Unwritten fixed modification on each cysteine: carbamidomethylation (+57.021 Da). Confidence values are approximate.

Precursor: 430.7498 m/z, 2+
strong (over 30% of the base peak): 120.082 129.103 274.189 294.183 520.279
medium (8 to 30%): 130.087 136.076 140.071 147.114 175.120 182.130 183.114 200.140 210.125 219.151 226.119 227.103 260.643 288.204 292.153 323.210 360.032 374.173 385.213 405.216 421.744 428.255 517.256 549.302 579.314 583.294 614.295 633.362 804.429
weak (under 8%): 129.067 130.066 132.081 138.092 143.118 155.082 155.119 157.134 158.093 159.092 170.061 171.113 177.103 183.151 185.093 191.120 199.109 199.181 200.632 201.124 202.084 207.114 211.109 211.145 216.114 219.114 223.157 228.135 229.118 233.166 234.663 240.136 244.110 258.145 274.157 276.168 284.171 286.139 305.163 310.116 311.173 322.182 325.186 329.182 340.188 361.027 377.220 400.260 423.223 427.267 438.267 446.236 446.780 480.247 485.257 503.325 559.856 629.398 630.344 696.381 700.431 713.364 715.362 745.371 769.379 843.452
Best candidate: QVLPEFK, 99%
Modifications: none
Molecular formula: C41H65N9O11
Precursor error: +5.4 ppm
Explained intensity: 47%
Bonds covered: 5 of 6
Order not shown by the fragments: Q1-V2
Fragment ions: F immonium (120.082), y1-H2O (129.103), y1-NH3 (130.087), y1 (147.114), a2 (200.140), b2-H2O (210.125), b2-NH3 (211.109), b2 (228.135), y4++ (260.643), y2 (294.183), b3-H2O (323.210), int(LPE) (340.188), int(PEF) (374.173), y3-H2O (405.216), prec-H2O++ (421.744), y3 (423.223), b4 (438.267), y4 (520.279), b5-H2O (549.302), y5 (633.362), b6-H2O (696.381)

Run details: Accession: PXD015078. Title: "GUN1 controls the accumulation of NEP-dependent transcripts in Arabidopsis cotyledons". The biological source of the sample is Arabidopsis thaliana. Conditions of this sample: strain: Col-0; genotype: wild type; material: seedlings (cotyledons); treatment: lincomycin; time: 6 days after sowing; extract: soluble protein fraction. Proteins were cut into peptides with trypsin. Source instrument: Q Exactive.